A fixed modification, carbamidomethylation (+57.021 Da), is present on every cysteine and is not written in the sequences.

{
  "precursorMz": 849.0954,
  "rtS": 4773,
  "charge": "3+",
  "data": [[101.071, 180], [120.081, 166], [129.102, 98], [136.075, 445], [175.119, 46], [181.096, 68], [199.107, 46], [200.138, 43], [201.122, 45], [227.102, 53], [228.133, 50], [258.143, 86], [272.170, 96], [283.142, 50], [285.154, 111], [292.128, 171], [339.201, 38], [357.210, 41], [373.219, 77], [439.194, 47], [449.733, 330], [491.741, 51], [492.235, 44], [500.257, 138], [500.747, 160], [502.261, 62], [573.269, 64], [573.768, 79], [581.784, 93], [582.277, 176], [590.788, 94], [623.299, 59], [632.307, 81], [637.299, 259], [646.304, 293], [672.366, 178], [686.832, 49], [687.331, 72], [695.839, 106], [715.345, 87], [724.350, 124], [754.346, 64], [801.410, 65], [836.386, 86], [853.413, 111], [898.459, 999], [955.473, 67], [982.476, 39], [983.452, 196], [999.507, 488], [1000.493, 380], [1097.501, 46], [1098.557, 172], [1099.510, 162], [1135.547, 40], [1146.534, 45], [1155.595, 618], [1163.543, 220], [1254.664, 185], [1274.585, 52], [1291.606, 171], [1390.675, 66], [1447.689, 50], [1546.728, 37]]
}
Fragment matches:
a1	101.071
Imm-F	120.081
Imm-Y	136.075
y1	175.119
internal TP-18	181.096
internal TP	199.107
internal QV-28	200.138
internal VT	201.122
internal PE	227.102
internal QV	228.133
internal GVT	258.143
y2	272.170
internal QVG	285.154
internal YQ	292.128
internal VGVT	357.210
y3	373.219
internal FYQ	439.194
y8^2	449.733
b8-18^2	491.741
b8-17^2	492.235
y9^2	500.257
b8^2	500.747
y4	502.261
b9-18^2	573.269
b9-17^2	573.768
b9^2	582.277
b10-18^2	637.299
b10^2	646.304
y6	672.366
b11-18^2	686.832
b11-17^2	687.331
b11^2	695.839
b12-18^2	715.345
b12^2	724.350
b6	754.346
y7	801.410
b7-17	836.386
b7	853.413
y8	898.459
b8-18	982.476
b8-17	983.452
y9	999.507
a9	1135.547
y11	1155.595
b9	1163.543
y12	1254.664
b10-17	1274.585
b10	1291.606
b11	1390.675
b12	1447.689
What it could be:
  QQERPDVFYQVGVTPEGIETPR (confidence 99%)
Modifications: none; Elemental formula: C112H173N31O37; Precursor error: +1.4 ppm; Matched intensity: 84%; Measured neutral mass: 2544.264 Da; Stretches of unproven order: Q1-D6, G17-I18

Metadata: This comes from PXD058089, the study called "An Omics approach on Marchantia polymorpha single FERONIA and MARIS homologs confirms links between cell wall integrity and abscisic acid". Biological source: Marchantia polymorpha. Experimental condition: run type: fraction series; material: thallus with rhizoids; pooled conditions: Tak-1, Tak-2, Mpfer-1, Mpmri-1; extract: strong cation exchange fractionation; fraction: SCX fraction 8. Protease: trypsin. The instrument in this experiment was Q Exactive Plus; ions were fragmented by HCD.